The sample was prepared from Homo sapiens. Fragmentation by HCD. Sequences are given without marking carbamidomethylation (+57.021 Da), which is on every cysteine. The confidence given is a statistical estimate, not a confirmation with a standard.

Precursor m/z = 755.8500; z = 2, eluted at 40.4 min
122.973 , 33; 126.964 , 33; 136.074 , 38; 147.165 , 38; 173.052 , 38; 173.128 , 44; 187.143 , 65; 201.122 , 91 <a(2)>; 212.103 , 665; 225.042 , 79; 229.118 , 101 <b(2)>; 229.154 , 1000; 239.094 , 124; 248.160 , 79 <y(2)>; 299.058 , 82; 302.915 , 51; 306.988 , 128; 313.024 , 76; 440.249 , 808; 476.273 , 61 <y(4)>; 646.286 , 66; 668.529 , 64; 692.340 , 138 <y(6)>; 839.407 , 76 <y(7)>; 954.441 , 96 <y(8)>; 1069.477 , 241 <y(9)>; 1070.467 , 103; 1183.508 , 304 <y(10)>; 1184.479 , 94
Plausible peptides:
#1 LDVNDDFSEEVTK (confidence 0.99)
PTMs: none
Formula: C64H99N15O27
Monoisotopic mass: 1509.6835 Da
Mass error: +1.3 ppm
Cleavages seen: 8 of 12
Organism: Homo sapiens
Precursor neutral mass: 1509.685 Da